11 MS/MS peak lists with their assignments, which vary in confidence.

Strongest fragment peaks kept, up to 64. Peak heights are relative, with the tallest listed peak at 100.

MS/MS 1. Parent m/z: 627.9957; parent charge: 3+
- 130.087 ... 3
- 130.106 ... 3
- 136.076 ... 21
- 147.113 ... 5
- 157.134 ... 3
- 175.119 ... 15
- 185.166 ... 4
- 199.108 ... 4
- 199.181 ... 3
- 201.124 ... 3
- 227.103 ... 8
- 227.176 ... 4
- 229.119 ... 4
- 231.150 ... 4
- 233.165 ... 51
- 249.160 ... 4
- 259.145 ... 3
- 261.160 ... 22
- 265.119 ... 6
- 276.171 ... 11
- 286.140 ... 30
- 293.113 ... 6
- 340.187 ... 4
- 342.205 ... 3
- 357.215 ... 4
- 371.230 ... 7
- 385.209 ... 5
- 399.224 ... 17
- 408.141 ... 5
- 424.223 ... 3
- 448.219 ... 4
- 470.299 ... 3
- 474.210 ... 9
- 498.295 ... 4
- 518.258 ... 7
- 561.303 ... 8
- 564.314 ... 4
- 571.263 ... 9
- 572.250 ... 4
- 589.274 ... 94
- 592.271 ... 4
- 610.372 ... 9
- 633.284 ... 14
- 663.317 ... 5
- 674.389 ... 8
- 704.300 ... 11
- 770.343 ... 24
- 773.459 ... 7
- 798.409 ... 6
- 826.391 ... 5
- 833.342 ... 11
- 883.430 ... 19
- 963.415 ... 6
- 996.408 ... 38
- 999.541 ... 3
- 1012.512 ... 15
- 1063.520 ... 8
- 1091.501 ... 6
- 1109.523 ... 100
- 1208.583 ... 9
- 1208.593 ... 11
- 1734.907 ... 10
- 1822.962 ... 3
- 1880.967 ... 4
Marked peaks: y(1) +K (147.11), y(5) (518.26), y(6) +D (633.28), y(7) +H (770.34), y(8) +L (883.43), y(10) +PE (1109.52), y(11) +V (1208.59), y(16) (1734.91), b(2) +FK (276.17), b(4) +GD (448.22), b(5) +I (561.30), b(6) +I (674.39), b(7) +V (773.46), y(1)-NH3 (130.09), b(2)-NH3 (259.15), int. GDI (286.14), int. PEL (340.19), int. DII (342.21), int. GDII (399.22), int. PELHD (592.27)
Possible peptides:
- FKGDIIVPELHDAS(+27.99)GQK 70%
- anything else 30%

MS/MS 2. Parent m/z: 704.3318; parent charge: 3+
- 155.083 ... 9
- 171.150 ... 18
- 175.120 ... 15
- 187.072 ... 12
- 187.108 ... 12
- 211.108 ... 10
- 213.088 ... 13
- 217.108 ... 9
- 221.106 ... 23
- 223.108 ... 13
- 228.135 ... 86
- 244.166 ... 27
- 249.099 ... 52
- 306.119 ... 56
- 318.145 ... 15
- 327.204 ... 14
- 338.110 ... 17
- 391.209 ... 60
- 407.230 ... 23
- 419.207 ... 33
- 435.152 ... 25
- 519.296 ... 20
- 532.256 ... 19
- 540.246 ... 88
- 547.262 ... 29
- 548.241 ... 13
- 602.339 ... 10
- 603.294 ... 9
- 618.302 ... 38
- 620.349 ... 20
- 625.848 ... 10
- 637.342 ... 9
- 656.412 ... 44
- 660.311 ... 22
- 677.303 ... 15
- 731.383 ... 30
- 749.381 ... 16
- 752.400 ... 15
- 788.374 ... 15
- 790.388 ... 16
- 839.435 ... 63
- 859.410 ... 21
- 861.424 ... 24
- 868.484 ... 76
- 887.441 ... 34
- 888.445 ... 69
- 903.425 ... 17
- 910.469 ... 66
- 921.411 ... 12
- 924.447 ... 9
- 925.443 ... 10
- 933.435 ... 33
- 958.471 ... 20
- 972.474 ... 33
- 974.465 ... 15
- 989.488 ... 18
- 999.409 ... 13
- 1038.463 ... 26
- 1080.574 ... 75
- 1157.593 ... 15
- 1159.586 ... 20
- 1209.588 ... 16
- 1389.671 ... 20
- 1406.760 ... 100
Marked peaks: -
Possible peptides: unidentified

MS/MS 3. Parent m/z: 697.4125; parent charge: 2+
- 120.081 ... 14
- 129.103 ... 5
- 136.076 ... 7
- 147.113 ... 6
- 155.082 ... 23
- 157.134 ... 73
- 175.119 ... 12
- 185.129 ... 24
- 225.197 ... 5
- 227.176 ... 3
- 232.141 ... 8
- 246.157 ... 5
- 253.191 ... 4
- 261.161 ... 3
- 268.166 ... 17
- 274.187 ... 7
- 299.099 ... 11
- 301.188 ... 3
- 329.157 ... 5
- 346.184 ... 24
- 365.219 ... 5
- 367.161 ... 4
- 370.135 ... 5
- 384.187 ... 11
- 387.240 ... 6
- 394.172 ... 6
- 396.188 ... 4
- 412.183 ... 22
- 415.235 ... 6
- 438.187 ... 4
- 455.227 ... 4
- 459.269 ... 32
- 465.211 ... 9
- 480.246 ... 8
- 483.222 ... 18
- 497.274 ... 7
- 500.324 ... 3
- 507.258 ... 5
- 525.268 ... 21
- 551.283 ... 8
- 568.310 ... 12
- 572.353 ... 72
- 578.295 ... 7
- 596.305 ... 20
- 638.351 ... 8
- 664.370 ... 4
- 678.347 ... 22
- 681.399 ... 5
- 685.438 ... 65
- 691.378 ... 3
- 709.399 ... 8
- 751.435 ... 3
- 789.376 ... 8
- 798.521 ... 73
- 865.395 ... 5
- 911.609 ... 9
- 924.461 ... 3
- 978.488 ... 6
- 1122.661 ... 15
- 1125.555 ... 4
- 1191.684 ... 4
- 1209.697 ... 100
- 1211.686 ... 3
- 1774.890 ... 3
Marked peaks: y(1) +R (175.12), y(2) +G (232.14), y(3) +N (346.18), y(4) +L (459.27), y(5) +L (572.35), y(6) +I (685.44), y(7) +L (798.52), y(8) +L (911.61), y(11) +D(-18.01)GG (1122.66), y(12) +S (1209.70), b(2) +AL (185.13), b(6) (483.22), b(7) +L (596.31), y(3)-NH3 (329.16), y(12)-H2O (1191.68), b(6)-H2O (465.21), b(7)-H2O (578.30), b(8)-H2O (691.38), a(2) (157.13), a(6) (455.23), a(7) (568.31), int. LL (227.18), int. SD(-18.01)GG (299.10)
Possible peptides:
- ALSD(-18.01)GGLLILLNGR 85%
- anything else 15%
Molecular formula: C62H108N18O18; Mass error: +1.1 ppm; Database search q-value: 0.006

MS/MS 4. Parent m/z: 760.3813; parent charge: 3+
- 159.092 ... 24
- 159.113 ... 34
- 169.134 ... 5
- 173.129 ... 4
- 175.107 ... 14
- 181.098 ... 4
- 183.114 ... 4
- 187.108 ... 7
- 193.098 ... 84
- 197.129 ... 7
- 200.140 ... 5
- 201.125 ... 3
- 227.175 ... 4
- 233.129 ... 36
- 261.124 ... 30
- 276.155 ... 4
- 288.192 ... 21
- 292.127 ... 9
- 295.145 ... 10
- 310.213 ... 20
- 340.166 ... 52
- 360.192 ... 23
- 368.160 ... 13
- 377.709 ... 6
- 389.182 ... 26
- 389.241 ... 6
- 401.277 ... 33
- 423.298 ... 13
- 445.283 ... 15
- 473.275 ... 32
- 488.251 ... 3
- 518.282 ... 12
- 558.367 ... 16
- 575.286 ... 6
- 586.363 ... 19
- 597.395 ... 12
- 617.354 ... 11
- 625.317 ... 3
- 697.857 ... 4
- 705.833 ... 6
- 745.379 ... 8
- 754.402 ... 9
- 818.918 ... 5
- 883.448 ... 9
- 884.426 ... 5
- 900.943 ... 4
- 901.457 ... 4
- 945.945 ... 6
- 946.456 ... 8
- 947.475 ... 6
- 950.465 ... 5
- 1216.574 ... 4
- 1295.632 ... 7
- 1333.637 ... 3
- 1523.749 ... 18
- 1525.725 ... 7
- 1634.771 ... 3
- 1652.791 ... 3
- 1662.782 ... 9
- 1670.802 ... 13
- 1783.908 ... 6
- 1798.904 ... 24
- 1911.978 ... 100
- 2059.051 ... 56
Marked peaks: y(2) +EK (276.16), y(3) +L (389.24), y(4) +E (518.28), y(5) +V (617.35), y(6) +H (754.40), y(6)^2+ (377.71), y(10) (1216.57), y(15) (1798.90), y(16) +L (1911.98), y(17) +F (2059.05), b(2) +(+57.02)-YF (368.16), b(7) (950.47), b(10)^2+ +IGE (625.32), b(12) +EF (1525.73), b(13) +H (1662.78), b(15)^2+ +VE (945.95), y(16)-H2O^2+ (947.48), a(1) (193.10), a(2) (340.17), int. LS-CO (173.13), int. LS-H2O (183.11), int. LS (201.13)
Possible peptides:
- (+57.02)-YFLSRPEIGEEFHVELEK 85%
- anything else 15%
Molecular formula: C105H155N25O32; Mass error: -2.2 ppm; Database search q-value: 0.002

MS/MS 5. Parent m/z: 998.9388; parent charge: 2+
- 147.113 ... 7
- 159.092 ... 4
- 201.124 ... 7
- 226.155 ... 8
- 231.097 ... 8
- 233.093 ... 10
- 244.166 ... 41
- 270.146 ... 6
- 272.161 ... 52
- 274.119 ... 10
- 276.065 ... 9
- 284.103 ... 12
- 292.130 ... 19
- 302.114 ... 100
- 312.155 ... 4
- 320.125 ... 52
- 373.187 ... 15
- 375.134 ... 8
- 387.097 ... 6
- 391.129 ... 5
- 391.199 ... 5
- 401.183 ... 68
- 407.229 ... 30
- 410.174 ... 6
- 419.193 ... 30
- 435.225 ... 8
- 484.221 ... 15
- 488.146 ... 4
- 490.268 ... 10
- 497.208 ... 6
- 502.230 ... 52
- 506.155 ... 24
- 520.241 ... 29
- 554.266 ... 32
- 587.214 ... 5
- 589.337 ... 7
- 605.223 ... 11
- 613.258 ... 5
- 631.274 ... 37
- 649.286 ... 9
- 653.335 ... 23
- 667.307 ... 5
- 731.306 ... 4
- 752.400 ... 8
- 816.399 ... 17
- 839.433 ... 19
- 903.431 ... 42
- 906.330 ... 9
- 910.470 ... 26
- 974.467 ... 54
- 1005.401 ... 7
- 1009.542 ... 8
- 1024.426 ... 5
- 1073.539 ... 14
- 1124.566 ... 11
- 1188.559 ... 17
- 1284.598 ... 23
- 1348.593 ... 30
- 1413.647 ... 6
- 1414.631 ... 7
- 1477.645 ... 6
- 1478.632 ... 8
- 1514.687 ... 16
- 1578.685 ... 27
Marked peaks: y(1) +K (147.11), y(2) +P (244.17), y(3) +Y (407.23), y(4) +M(+15.99) (554.27), y(5) +V (653.34), y(6) +Y (816.40), y(7) +S (903.43), y(8) +A (974.47), y(9) +V (1073.54), y(10) +D (1188.56), y(11) +C(+57.02) (1348.59), y(12) +E (1477.65), y(13) +T (1578.69), b(2) +(+27.99)-FG (233.09), b(3) +S (320.13), b(4) +V (419.19), b(5) +T (520.24), b(6) +E (649.29), y(2)-H2O (226.16), y(4)-CH4SO (490.27), y(5)-CH4SO (589.34), y(6)-CH4SO (752.40), y(7)-CH4SO (839.43), y(8)-CH4SO (910.47), y(9)-CH4SO (1009.54), y(10)-CH4SO (1124.57), y(11)-CH4SO (1284.60), y(12)-CH4SO (1413.65), y(13)-CH4SO (1514.69), b(3)-H2O (302.11), b(4)-H2O (401.18), b(5)-H2O (502.23), b(6)-H2O (631.27), b(8)-H2O (906.33), b(9)-H2O (1005.40), a(3) (292.13), a(4) (391.20), int. VT (201.12), int. TE (231.10), int. C(+57.02)D (276.07), int. C(+57.02)DV (375.13), int. TEC(+57.02) (391.13), int. YVM(+15.99) (410.17), int. SYVM(+15.99) (497.21), int. TEC(+57.02)D (506.16)
Possible peptides:
- (+27.99)-FGSVTEC(+57.02)DVASYVM(+15.99)YPK 85%
- anything else 15%
Molecular formula: C88H129N19O30S2; Mass error: +1.8 ppm; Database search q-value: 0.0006

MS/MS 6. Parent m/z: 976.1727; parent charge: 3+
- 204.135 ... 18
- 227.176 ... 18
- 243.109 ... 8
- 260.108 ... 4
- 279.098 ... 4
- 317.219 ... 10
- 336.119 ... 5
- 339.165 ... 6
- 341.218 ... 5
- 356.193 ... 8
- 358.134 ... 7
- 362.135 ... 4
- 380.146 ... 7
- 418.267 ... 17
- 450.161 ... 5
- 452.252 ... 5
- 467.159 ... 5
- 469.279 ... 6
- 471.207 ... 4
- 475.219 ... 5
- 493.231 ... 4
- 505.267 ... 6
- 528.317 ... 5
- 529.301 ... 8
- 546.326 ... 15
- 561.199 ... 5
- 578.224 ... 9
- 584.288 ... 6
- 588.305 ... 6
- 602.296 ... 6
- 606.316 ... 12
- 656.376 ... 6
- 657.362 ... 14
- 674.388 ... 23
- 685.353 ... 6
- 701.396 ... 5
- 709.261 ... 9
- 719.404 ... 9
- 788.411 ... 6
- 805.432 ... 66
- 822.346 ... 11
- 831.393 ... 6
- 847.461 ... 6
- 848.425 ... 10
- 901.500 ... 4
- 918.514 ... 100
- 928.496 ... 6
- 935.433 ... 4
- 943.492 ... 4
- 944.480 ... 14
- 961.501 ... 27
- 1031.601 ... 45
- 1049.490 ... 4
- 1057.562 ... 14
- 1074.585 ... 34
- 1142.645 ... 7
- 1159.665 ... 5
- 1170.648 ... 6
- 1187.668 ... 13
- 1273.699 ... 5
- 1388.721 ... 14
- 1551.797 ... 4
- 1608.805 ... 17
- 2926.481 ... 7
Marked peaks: -
Possible peptides: no reliable match

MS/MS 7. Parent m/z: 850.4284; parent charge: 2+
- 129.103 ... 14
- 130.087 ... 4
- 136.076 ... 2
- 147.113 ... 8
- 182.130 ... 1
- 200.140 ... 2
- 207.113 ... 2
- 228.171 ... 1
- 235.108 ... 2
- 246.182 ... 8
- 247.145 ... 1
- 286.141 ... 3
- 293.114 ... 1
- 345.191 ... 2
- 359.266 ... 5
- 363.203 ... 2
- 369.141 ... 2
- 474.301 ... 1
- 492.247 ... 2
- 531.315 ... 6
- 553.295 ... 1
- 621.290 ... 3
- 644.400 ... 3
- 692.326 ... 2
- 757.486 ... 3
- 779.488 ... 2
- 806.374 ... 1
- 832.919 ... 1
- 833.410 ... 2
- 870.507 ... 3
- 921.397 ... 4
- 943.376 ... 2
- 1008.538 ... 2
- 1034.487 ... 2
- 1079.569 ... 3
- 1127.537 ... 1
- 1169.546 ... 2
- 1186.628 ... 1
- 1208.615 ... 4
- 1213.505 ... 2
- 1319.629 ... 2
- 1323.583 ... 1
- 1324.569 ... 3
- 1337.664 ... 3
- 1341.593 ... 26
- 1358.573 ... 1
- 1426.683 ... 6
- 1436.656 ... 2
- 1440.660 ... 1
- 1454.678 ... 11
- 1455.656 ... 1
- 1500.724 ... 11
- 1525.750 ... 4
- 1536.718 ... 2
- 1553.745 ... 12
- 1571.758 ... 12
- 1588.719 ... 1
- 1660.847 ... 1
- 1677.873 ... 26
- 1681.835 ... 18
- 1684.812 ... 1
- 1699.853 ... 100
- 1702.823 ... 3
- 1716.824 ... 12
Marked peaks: y(1) +K (147.11), y(2) +V (246.18), y(3) +I (359.27), y(5) +GD (531.32), y(6) +L (644.40), y(7) +L (757.49), y(9) +ND(+21.98) (1008.54), y(10) +A (1079.57), y(11) +E (1208.62), y(12) +E (1337.66), y(13) +Y (1500.72), y(14) +A (1571.76), b(2) +KA (200.14), b(3) +Y (363.20), b(4) +E (492.25), b(5) +E (621.29), b(6) +A (692.33), b(7) +N (806.37), b(8) +D(+21.98) (943.38), b(10) +LL (1169.55), b(12) +GD (1341.59), b(13) +I (1454.68), b(14) +V (1553.75), y(1)-H2O (129.10), y(1)-NH3 (130.09), y(2)-H2O (228.17), b(2)-H2O (182.13), b(3)-H2O (345.19), b(12)-H2O (1323.58), b(12)-NH3 (1324.57), b(13)-H2O (1436.66), b(14)-NH3 (1536.72), a(13) (1426.68), a(14) (1525.75), prec (1699.85), int. AY-CO (207.11), int. AY (235.11), int. LGD (286.14), int. YE (293.11), imm Y (136.08)
Possible peptides:
- KAYEEANDLLGDIVK with a sodium ion in place of a proton (+21.982 Da) (unlocalised) 90%

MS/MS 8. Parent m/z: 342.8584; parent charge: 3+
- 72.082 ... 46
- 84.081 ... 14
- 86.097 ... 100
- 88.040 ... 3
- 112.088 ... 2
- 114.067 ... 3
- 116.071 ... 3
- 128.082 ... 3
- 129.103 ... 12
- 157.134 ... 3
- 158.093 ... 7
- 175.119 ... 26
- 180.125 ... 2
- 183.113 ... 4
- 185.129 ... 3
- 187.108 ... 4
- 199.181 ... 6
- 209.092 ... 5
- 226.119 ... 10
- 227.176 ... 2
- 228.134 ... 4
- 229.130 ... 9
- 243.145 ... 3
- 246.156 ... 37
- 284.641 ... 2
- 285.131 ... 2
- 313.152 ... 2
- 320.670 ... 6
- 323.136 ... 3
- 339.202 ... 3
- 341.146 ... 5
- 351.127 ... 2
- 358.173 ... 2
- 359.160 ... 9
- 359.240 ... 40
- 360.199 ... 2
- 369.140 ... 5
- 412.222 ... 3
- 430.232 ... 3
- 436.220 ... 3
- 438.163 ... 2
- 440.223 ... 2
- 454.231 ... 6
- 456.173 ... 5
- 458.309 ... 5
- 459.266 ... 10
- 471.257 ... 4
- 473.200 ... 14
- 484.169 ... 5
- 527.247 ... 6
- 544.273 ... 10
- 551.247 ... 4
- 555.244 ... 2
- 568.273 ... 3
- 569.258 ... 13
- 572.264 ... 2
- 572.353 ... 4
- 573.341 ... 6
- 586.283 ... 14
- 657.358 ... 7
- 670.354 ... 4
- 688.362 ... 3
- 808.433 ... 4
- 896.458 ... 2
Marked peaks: y(1) +R (175.12), y(2) +A (246.16), y(3) +L (359.24), y(3)^2+ (180.13), y(4) +V (458.31), y(5) +D (573.34), y(6) +D (688.36), b(3) +LN(-17.03)K (339.20), b(4) +D (454.23), b(5) +D (569.26), b(5)^2+ (285.13), y(1)-NH3 (158.09), y(2)-NH3 (229.13), y(6)-H2O (670.35), b(4)-H2O (436.22), b(5)-H2O (551.25), a(2) (183.11), int. LA-CO (157.13), int. LA (185.13), int. N(-17.03)K (226.12), int. N(-17.03)KD (341.15), int. N(-17.03)KDD (456.17), imm V (72.08), imm K-NH3 (84.08), imm L/I (86.10), imm D (88.04), imm R-NH3 (112.09)
Possible peptides:
- LN(-17.03)KDDVLAR 70%
- anything else 30%

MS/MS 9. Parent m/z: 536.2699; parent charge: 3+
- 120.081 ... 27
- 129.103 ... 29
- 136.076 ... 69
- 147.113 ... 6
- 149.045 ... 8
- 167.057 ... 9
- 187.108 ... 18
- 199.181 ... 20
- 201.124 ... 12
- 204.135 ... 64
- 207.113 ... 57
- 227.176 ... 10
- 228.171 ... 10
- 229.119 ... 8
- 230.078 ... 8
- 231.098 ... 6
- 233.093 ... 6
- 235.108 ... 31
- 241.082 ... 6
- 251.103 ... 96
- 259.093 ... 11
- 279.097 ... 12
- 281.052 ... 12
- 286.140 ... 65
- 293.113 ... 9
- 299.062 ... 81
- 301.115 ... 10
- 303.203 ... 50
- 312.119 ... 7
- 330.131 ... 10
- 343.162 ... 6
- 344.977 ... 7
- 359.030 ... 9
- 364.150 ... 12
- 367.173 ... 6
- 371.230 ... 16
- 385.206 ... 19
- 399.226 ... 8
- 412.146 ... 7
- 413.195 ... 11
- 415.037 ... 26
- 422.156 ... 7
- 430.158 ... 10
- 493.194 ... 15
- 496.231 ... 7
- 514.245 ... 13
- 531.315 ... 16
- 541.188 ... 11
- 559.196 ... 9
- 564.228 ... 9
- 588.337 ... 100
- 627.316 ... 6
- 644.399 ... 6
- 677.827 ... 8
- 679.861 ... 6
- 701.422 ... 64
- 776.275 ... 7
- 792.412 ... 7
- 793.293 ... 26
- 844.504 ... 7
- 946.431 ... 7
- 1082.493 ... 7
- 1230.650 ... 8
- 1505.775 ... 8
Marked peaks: y(1) +K(+57.02) (204.14), y(2) +V (303.20), y(4) +DI (531.32), y(5) +G (588.34), y(6) +L (701.42), b(2) +AY (235.11), b(3) +E (364.15), b(4) +E (493.19), b(5) +A (564.23), y(1)-NH3 (187.11), b(7)-NH3 (776.28), a(2) (207.11), int. LL-CO (199.18), int. DL-CO (201.12), int. LL (227.18), int. DL (229.12), int. ND (230.08), int. EE-CO (231.10), int. EE-H2O (241.08), int. EE (259.09), int. LGD (286.14), int. YE (293.11), int. AND (301.12), int. EEA-H2O (312.12), int. EEA (330.13), int. NDL (343.16), int. GDIV (385.21), int. DLLG (399.23), int. YEE (422.16), int. EAND (430.16), imm Y (136.08)
Possible peptides:
- AYEEANDLLGDIVK(+57.02) 70%
- anything else 30%

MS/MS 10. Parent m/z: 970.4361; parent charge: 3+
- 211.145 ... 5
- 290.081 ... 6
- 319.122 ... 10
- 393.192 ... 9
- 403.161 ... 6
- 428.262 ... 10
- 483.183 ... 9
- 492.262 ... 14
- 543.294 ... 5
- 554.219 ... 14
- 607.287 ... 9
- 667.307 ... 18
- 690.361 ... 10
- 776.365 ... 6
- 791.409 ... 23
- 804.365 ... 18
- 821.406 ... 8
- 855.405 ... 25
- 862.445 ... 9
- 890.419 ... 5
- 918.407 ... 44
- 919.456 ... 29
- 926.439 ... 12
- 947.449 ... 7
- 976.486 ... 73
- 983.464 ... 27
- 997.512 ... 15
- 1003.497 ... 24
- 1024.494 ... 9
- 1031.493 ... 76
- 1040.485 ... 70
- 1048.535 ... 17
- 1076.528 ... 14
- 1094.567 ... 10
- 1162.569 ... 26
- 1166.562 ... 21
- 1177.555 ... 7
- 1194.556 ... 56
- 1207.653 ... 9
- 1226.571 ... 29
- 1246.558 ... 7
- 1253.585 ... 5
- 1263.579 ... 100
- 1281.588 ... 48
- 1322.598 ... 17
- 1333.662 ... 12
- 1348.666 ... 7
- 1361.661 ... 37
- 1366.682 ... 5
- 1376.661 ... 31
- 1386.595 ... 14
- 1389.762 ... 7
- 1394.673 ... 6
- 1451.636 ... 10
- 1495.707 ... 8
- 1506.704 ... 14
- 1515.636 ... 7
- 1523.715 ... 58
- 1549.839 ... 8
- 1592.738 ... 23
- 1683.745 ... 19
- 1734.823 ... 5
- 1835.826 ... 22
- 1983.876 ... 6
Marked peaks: y(3) +AM(+15.99)R (393.19), y(4) +V (492.26), y(5) +D (607.29), y(7) +TF (855.41), y(8) +A (926.44), y(9) +G (983.46), y(10) +G (1040.49), y(11) +W (1226.57), y(12) +C(+57.02) (1386.60), y(13) +E (1515.64), b(4) (483.18), b(5) +A (554.22), b(6) +L (667.31), b(7) +H (804.37), b(8) +N (918.41), b(9) +L (1031.49), b(10) +Y (1194.56), b(11) +S (1281.59), b(12) +L (1394.67), b(13) +E (1523.72), b(14) +C(+57.02) (1683.75), b(17) +WGG (1983.88), y(4)-CH4SO (428.26), y(5)-CH4SO (543.29), y(6)-CH4SO (690.36), y(7)-CH4SO (791.41), y(8)-CH4SO (862.45), y(10)-CH4SO (976.49), y(11)-CH4SO (1162.57), y(12)-CH4SO (1322.60), y(13)-CH4SO (1451.64), b(11)-H2O (1263.58), a(7) (776.37), a(9) (1003.50), a(10) (1166.56), a(11) (1253.59), a(12) (1366.68), int. EC(+57.02) (290.08)
Possible peptides:
- (+27.99)-ETSHALHNLYSLEC(+57.02)WGGATFDVAM(+15.99)R 70%
- ETS(+27.99)HALHNLYSLEC(+57.02)WGGATFDVAM(+15.99)R 10%
- ET(+27.99)SHALHNLYSLEC(+57.02)WGGATFDVAM(+15.99)R 5%
The fragments leave the site open.

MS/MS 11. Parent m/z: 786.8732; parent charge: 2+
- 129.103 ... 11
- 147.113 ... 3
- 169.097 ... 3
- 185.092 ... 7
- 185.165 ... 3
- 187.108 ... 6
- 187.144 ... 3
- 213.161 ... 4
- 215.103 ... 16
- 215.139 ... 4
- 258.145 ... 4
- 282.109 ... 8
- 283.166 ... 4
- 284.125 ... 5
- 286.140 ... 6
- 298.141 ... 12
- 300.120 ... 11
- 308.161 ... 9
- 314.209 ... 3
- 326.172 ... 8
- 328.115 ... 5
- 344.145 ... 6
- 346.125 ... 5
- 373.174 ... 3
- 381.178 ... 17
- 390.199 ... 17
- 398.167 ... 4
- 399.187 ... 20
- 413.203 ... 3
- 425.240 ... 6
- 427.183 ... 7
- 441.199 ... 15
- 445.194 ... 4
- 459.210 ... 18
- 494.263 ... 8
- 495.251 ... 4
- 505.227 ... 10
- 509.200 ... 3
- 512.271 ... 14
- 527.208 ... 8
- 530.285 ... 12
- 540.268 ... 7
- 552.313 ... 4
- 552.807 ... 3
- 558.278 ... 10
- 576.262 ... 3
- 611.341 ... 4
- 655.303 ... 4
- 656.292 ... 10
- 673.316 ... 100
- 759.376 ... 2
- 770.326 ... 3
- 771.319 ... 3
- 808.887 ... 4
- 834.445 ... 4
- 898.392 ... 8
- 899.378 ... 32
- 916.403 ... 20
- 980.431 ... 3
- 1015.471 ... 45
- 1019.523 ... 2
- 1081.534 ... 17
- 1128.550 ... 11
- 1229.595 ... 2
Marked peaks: y(1) +K (147.11), y(3) +NE (390.20), y(4) +D (505.23), y(5) +A (576.26), y(6) +P (673.32), y(8) +QD (916.40), y(9) +V (1015.47), y(10) +L (1128.55), y(11) +T (1229.60), b(2) +VD (215.10), b(3) +T(+27.99) (344.15), b(4) +T (445.19), b(5) +L (558.28), y(1)-H2O (129.10), y(2)-H2O (258.15), y(3)-NH3 (373.17), y(6)-H2O (655.30), y(6)-NH3 (656.29), y(7)-H2O (770.33), y(7)-NH3 (771.32), y(8)-H2O (898.39), y(8)-NH3 (899.38), b(4)-H2O (427.18), b(5)-H2O (540.27), a(2) (187.11), a(5) (530.29), int. PA (169.10), int. LV-CO (185.17), int. TL-CO (187.14), int. LV (213.16), int. TL (215.14), int. DPA (284.13), int. TLV (314.21), int. DT(+27.99)T-H2O (328.12), int. DT(+27.99)T (346.13), int. PADN (398.17), int. DT(+27.99)TL (459.21), int. PADNE (527.21)
Possible peptides:
- VDT(+27.99)TLVQDPADNEK 65%
- (+27.99)-VDTTLVQDPADNEK 15%
- VDTT(+27.99)LVQDPADNEK 10%
The fragments leave the site open.

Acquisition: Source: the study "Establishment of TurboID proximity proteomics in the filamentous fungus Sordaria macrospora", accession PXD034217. Sampled organism(s): Sordaria macrospora. Mycelium ground in liquid nitrogen, lysed, SDS-denatured; biotinylated proteins enriched on Strep-Tactin Sepharose, short SDS-PAGE, in-gel trypsin digest, C18 StageTips; nanoLC C18 50 cm, Q Exactive HF, HCD, label-free quantification (MaxQuant). Protease: trypsin. MS used: Q Exactive HF. Fragment m/z values are singly charged equivalents where a charge could be assigned, and as recorded otherwise.